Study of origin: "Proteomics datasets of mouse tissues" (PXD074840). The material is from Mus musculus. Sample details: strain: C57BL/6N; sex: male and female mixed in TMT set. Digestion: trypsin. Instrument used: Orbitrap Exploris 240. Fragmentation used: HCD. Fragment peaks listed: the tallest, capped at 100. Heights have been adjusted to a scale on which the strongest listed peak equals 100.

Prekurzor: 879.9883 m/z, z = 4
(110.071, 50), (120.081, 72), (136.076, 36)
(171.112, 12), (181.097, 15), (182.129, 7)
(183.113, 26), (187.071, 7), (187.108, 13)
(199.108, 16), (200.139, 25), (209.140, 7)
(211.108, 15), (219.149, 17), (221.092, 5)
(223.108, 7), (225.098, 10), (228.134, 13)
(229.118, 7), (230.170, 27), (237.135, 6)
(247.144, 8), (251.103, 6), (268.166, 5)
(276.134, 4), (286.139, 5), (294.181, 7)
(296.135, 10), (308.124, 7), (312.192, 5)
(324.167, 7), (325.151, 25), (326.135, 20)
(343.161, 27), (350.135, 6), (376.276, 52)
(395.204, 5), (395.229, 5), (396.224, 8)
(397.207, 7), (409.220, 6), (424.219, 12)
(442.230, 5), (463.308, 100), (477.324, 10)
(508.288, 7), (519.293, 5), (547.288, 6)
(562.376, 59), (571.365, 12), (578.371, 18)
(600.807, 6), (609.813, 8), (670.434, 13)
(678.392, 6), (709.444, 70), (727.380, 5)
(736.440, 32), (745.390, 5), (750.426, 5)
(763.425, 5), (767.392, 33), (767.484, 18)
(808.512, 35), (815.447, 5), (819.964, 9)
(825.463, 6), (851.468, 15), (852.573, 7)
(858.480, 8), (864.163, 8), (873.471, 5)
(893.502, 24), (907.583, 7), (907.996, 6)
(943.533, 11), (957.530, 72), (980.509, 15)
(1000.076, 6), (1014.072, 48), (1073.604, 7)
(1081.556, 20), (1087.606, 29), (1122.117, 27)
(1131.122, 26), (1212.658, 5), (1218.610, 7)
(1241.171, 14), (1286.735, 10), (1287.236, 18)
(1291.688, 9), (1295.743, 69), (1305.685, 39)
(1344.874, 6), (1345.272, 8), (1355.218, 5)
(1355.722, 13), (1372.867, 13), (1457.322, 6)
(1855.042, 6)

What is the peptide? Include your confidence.
VSVEIEK[TMT6plex]PREELFQLFSYGEVVFVSK[TMT6plex] [99%]

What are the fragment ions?
imm F at 120.081; imm Y at 136.076; internal GE at 187.071; b2 at 187.108; internal VE-H2O at 211.108; internal VF-CO at 219.149; internal YG at 221.092; internal SY-CO at 223.108; internal VE at 229.118; whole tag at 230.170; internal VF at 247.144; internal SY at 251.103; b3-H2O at 268.166; internal FQ at 276.134; internal GEV at 286.139; internal SYG at 308.124; internal YGE at 350.135; y1 at 376.276; b4-H2O at 397.207; y2 at 463.308; y3 at 562.376; y4 at 709.444; b11++ at 763.425; y5 at 808.512; b12++ at 819.964; b13++ at 893.502; y6 at 907.583; b14++ at 957.530; b15++ at 1014.072; b16++ at 1087.606; b17-H2O++ at 1122.117; b17++ at 1131.122; b18++ at 1212.658; b19++ at 1241.171; b20++ at 1305.685; b21++ at 1355.218; b21++ isotope at 1355.722